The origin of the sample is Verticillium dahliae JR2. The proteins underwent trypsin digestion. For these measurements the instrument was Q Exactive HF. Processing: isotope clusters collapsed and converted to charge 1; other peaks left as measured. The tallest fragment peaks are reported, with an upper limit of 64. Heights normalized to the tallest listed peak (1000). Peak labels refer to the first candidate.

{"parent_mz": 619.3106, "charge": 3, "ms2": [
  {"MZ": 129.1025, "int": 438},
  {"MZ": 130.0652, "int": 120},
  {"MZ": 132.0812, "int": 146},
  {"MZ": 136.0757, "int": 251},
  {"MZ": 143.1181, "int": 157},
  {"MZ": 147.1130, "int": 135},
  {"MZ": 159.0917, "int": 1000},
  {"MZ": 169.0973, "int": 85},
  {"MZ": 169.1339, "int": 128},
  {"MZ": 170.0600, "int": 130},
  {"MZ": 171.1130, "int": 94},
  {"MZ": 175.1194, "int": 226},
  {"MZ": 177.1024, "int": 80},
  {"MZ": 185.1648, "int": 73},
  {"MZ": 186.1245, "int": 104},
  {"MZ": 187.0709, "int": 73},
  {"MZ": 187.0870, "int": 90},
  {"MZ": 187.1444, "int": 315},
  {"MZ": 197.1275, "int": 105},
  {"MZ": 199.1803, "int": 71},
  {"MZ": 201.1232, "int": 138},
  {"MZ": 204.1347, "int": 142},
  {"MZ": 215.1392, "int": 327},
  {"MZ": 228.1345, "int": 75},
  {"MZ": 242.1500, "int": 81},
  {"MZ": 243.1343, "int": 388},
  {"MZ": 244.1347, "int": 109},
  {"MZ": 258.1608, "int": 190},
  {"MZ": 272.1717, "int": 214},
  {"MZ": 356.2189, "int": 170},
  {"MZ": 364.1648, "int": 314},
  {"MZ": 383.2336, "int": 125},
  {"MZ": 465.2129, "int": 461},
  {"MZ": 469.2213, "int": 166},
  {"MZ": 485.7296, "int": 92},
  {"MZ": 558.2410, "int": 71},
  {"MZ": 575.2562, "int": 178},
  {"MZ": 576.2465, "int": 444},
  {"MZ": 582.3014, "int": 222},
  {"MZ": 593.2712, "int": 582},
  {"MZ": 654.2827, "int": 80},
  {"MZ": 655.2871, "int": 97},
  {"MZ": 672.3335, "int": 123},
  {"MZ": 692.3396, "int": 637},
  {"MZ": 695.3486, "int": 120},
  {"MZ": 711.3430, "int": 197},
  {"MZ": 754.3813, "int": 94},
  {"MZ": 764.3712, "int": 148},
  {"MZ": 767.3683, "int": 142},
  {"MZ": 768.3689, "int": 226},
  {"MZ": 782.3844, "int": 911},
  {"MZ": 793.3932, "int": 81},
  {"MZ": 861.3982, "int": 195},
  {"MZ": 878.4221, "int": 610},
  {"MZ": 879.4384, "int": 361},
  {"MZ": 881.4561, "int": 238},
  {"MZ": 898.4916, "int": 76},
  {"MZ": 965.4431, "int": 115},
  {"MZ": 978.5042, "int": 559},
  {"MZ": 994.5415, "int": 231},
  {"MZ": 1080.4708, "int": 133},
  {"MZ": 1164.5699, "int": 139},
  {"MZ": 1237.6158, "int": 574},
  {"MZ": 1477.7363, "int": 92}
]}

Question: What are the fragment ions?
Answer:
  147.11 y1 +K
  204.13 y2 +G
  364.16 y3 +C(cam)
  465.21 y4 +T
  593.27 y5 +Q
  692.34 y6 +V
  878.42 y7 +W
  469.22 b4
  582.30 b5 +I
  711.34 b6 +E
  782.38 b7 +A
  879.44 b8 +P
  978.50 b9 +V
  129.10 y1-H2O
  186.12 y2-H2O
  575.26 y5-H2O
  576.25 y5-NH3
  861.40 y7-NH3
  764.37 b7-H2O
  169.10 internal AP
  169.13 internal PV-CO
  197.13 internal PV
  215.14 internal IE-CO
  228.13 internal VQ
  243.13 internal IE
  695.35 internal PFHIEA
  159.09 W immonium

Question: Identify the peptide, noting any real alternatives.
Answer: SPFHIEAPVWVQTC(cam)GK, very high

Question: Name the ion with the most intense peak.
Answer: The peak at m/z 159.0917 is the ion W immonium, which here means the immonium ion of tryptophan.

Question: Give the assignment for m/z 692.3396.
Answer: The peak at m/z 692.3396 belongs to y6, i.e. the last 6 residues (VQTCGK), charge 1+.

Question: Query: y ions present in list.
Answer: y1, y2, y3, y4, y5, y6 and y7.